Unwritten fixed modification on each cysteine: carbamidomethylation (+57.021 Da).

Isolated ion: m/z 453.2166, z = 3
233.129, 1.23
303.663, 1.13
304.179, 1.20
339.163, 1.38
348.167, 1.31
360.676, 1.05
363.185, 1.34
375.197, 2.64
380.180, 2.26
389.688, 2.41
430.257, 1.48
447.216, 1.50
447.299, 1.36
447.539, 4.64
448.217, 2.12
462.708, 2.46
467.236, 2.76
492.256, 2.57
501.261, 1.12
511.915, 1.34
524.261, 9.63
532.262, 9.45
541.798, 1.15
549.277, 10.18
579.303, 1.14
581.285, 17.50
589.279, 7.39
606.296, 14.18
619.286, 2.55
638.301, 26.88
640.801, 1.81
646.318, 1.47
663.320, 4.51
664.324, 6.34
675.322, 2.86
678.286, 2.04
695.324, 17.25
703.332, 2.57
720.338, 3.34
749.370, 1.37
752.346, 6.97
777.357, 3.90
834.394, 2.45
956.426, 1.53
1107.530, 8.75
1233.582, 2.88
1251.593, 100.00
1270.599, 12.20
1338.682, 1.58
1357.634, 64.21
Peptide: STNVFNNSSYPK
How sure: 0.75
Alternative assignments: -
Ions assigned:
1357.634,precursor+
581.285,y5+
695.324,y6+
1270.599,y11+
549.277,b5+
447.539,precursor-NH3+++
663.320,b6+
777.357,b7+
956.426,y8+
447.216,precursor-H2O+++
339.163,y6-H2O++
348.167,y6++

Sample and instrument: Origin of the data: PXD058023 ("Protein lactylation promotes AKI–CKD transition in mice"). Source organism: Mus musculus. Sample details: material: kidney. The proteins underwent trypsin digestion. The mass spectrometer used for acquisition was timsTOF Pro. Fragment m/z values are singly charged equivalents where a charge could be assigned, and as recorded otherwise.